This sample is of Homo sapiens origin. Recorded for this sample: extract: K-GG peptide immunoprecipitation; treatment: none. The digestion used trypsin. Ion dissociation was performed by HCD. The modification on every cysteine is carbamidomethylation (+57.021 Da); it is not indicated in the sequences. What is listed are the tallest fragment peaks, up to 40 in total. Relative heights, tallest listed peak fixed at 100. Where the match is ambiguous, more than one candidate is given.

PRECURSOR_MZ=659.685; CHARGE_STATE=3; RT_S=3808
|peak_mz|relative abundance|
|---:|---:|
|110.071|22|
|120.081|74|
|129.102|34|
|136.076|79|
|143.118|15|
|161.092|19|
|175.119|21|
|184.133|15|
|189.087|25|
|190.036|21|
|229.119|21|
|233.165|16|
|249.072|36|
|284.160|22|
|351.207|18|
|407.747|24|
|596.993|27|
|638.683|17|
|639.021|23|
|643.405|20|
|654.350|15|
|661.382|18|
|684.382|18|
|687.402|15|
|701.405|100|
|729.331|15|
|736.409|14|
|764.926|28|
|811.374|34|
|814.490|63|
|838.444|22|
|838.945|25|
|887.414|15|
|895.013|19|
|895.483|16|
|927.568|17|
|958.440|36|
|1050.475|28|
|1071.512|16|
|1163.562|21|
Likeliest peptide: STLM(+15.99)GHMLYLLGNINKR
Posterior probability: 98%
Other candidates: nothing close
Formula: C86H145N25O24S2 | Intensity explained: 56% | From protein: HBS1-like protein (HBS1L, Q9Y450) | Order not shown by the fragments: S1-T2, H6-L8, G12-K16
Identified fragments:
* 175.119 = y1
* 701.405 = y6
* 351.207 = y6^2
* 814.490 = y7
* 407.747 = y7^2
* 927.568 = y8
* 736.409 = y12^2
* 764.926 = y13^2
* 838.444 = y14^2
* 596.993 = y15^3
* 189.087 = b2
* 887.414 = b8
* 1050.475 = b9
* 1163.562 = b10
* 684.382 = y6-NH3
* 284.160 = b3-H2O
* 161.092 = a2
* 110.071 = Imm-H
* 136.076 = Imm-Y
* 838.945 = y14^2 M+1